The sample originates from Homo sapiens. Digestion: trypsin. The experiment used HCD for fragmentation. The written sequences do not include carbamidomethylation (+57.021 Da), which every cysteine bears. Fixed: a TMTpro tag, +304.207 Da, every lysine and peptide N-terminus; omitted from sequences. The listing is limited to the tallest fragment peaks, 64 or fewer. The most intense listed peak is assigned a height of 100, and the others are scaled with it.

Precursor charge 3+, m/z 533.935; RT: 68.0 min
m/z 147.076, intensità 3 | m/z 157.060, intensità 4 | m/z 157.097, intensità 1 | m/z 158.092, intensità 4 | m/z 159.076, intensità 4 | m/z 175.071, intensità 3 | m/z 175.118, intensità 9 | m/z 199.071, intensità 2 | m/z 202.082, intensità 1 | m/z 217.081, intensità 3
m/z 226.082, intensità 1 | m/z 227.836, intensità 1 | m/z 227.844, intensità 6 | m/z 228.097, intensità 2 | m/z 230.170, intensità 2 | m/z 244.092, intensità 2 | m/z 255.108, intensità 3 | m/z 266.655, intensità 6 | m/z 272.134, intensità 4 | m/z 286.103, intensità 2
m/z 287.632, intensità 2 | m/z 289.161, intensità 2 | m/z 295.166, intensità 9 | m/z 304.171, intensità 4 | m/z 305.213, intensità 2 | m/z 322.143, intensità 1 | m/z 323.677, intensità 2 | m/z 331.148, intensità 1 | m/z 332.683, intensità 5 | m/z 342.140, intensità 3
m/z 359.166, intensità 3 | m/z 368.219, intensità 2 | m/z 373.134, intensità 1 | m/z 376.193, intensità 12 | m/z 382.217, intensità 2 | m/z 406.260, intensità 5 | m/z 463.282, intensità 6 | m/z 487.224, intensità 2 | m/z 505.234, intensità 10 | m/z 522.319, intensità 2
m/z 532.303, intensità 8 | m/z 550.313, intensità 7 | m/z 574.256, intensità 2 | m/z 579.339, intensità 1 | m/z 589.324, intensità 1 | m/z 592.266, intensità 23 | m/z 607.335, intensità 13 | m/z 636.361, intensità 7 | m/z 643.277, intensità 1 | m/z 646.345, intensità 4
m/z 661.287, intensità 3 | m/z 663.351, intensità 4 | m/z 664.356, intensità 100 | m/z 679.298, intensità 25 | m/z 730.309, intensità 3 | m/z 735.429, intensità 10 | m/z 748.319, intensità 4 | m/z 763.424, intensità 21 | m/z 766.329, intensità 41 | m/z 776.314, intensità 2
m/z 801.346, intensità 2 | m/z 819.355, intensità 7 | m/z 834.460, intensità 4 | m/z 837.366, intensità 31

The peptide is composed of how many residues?
14 residues long.

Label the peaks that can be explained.
147.076 -> int. SS-CO; 157.060 -> int. SS-H2O; 157.097 -> int. GV; 158.092 -> y(1)-NH3+; 159.076 -> int. AS; 175.071 -> int. SS; 175.118 -> y(1)+; 199.071 -> int. SE-H2O; 202.082 -> int. SN; 217.081 -> int. SE; 272.134 -> y(2)-NH3+; 287.632 -> y(5)-H2O++; 289.161 -> y(2)+; 305.213 -> whole tag; 331.148 -> y(6)-H2O++; 359.166 -> y(3)-NH3+; 376.193 -> y(3)+; 406.260 -> b(1)+; 463.282 -> b(2)+; 487.224 -> y(4)-H2O+; 505.234 -> y(4)+; 522.319 -> a(3)+; 532.303 -> b(3)-H2O+; 550.313 -> b(3)+; 574.256 -> y(5)-H2O+; 579.339 -> a(4)+; 589.324 -> b(4)-H2O+; 592.266 -> y(5)+; 607.335 -> b(4)+; 636.361 -> a(5)+; 646.345 -> b(5)-H2O+; 661.287 -> y(6)-H2O+; 664.356 -> b(5)+; 679.298 -> y(6)+; 735.429 -> a(6)+; 748.319 -> y(7)-H2O+; 763.424 -> b(6)+; 766.329 -> y(7)+; 819.355 -> y(8)-H2O+; 834.460 -> b(7)+; 837.366 -> y(8)+

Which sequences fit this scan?
TGSGGVASSSESNR, probability 99%

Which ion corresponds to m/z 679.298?
For m/z 679.298, the assignment is y(6)+: the last 6 residues (SSESNR), charge 1+.

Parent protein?
Splicing factor 3A subunit 2 (SF3A2, Q15428), residues 11 to 24.